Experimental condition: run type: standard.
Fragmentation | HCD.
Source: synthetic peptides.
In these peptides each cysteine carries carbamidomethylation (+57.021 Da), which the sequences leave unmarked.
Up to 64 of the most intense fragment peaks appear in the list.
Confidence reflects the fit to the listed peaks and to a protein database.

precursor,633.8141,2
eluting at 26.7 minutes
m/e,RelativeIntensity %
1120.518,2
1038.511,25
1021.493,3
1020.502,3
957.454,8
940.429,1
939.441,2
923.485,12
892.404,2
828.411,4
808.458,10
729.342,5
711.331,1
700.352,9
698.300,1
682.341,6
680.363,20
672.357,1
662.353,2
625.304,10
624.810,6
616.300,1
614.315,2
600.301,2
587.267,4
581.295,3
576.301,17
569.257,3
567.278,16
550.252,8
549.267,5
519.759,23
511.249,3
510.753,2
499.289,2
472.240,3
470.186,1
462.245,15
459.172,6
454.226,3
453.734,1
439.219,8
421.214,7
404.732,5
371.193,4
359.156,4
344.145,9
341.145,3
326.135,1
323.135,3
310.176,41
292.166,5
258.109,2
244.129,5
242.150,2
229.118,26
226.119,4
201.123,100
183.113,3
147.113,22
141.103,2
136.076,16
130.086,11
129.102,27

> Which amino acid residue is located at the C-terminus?
Lysine (K).

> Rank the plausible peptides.
DLDDKIQEYK
How sure: confident, 99%
Next best: n/a

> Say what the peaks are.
[(147.11, "y1+"), (310.18, "y2+"), (439.22, "y3+"), (567.28, "y4+"), (680.36, "y5+"), (808.46, "y6+"), (404.73, "y6++"), (923.49, "y7+"), (462.25, "y7++"), (1038.51, "y8+"), (519.76, "y8++"), (576.30, "y9++"), (229.12, "b2+"), (344.15, "b3+"), (459.17, "b4+"), (587.27, "b5+"), (700.35, "b6+"), (828.41, "b7+"), (957.45, "b8+"), (1120.52, "b9+"), (129.10, "y1-H2O+"), (130.09, "y1-NH3+"), (292.17, "y2-H2O+"), (549.27, "y4-H2O+"), (550.25, "y4-NH3+"), (662.35, "y5-H2O+"), (453.73, "y7-NH3++"), (1020.50, "y8-H2O+"), (1021.49, "y8-NH3+"), (510.75, "y8-H2O++"), (511.25, "y8-NH3++"), (326.14, "b3-H2O+"), (569.26, "b5-H2O+"), (682.34, "b6-H2O+"), (939.44, "b8-H2O+"), (940.43, "b8-NH3+"), (201.12, "a2+"), (672.36, "a6+"), (624.81, "p-H2O++"), (625.30, "p-NH3++"), (242.15, "internal-IQ"), (244.13, "internal-DK"), (258.11, "internal-QE"), (359.16, "internal-DDK"), (371.19, "internal-IQE"), (472.24, "internal-LDDK"), (499.29, "internal-KIQE"), (136.08, "imm Y")]